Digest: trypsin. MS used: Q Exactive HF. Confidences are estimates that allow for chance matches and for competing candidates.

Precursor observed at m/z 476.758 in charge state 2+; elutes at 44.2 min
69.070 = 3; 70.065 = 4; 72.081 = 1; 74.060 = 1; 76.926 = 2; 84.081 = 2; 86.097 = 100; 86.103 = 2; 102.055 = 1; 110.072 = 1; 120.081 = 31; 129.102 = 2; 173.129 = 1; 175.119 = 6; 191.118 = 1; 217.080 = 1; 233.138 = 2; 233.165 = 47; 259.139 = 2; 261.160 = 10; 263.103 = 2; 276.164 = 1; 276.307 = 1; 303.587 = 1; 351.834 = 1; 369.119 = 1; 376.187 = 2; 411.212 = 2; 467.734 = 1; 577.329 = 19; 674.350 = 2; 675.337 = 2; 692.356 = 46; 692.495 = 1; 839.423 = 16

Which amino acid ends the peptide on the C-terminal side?
Arginine, written R.

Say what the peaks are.
| m/z | ion |
|---|---|
| 175.119 | y1 +R |
| 276.164 | y2 +T |
| 577.329 | y5 +TSL |
| 692.356 | y6 +D |
| 839.423 | y7 +F |
| 261.160 | b2 +IF |
| 376.187 | b3 +D |
| 259.139 | y2-17 |
| 674.350 | y6-18 |
| 411.212 | y7-18^2+ |
| 233.165 | a2 |
| 217.080 | int DT |
| 263.103 | int FD |
| 74.060 | Imm-T |
| 86.097 | Imm-L/I |
| 120.081 | Imm-F |

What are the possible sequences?
IFDTSLTR
Confidence in the match: confident, 99%
Other contenders: n/a

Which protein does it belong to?
Peptidyl-prolyl cis-trans isomerase FKBP11 (FKBP11, Q2YDL5), residues 75 to 82.